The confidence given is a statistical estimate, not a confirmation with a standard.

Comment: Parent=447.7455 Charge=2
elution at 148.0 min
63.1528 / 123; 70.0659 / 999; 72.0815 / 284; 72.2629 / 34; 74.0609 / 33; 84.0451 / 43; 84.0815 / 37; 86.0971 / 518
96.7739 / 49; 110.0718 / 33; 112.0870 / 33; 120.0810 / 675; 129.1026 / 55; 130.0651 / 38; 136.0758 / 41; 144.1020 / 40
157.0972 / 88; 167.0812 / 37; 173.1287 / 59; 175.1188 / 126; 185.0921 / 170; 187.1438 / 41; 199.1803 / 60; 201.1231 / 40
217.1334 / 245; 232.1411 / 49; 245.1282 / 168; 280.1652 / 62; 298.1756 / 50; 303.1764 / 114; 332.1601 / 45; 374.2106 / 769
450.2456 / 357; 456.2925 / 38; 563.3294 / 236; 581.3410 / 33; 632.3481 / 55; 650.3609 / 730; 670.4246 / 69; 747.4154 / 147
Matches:
1. FPSLFAGR (prob. 99%)
Error: +0.6 ppm | Matched intensity: 85% | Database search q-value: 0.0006 | Neutral mass: 893.476 Da | Order taken from the database: none
What each peak is:
y(1) 175.12
y(2) 232.14
y(3) 303.18
y(4) 450.25
y(5) 563.33
y(6) 650.36
y(7) 747.42
y(7)^2 374.21
b(2) 245.13
b(3) 332.16
y(6)-18 632.35
a(2) 217.13
internal-PS-28 157.10
internal-PS-18 167.08
internal-SL-28 173.13
internal-PS 185.09
internal-SL 201.12
internal-PSL-18 280.17
internal-PSL 298.18
imm P 70.07
imm L/I 86.10
imm R-17 112.09
imm F 120.08

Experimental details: The digestion used trypsin. Precursors were fragmented using HCD; instrument: Q Exactive.